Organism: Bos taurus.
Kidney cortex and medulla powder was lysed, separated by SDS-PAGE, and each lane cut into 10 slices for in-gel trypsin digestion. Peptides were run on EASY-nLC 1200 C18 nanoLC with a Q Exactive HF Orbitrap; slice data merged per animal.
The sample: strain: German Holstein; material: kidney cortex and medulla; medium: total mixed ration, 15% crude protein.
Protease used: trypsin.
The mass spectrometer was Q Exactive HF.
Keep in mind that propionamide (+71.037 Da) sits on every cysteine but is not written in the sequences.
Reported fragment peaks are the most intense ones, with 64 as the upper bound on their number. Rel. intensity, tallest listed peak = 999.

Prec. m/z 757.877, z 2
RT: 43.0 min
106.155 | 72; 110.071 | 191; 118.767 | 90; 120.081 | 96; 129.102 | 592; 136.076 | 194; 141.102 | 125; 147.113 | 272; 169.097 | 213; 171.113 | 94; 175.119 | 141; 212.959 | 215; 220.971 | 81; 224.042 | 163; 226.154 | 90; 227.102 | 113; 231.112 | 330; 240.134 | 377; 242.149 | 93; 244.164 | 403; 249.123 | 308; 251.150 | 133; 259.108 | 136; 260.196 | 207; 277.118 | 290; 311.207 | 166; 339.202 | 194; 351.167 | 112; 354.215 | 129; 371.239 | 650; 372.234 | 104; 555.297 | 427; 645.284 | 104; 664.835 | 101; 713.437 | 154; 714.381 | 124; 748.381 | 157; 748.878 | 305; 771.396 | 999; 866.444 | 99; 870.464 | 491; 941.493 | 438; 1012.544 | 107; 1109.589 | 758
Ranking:
* EFEPAAVGGGVEQPK | very high, 99%
Formula: C67H103N17O23
Matched intensity: 68%
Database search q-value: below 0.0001
From protein: Sec1 family domain containing 2 (SCFD2, A0AAA9SE28)
Position in protein: 58-72
Precursor neutral mass: 1513.739 Da
Stretches of unproven order: E1-F2, G9-Q13
Interpreted peaks:
120.081 imm(F)
129.102 y1-H2O
141.102 int(PA-CO)
147.113 y1
169.097 int(PA)
171.113 int(AV)
226.154 y2-H2O
227.102 int(EP)
240.134 int(PAA)
242.149 int(AAV)
244.164 y2
249.123 a2
259.108 b2-H2O
277.118 b2
339.202 int(PAAV)
354.215 y3-H2O
555.297 y12^2
645.284 b6
714.381 y7
748.878 precursor-H2O^2
771.396 y8
870.464 y9
941.493 y10
1012.544 y11
1109.589 y12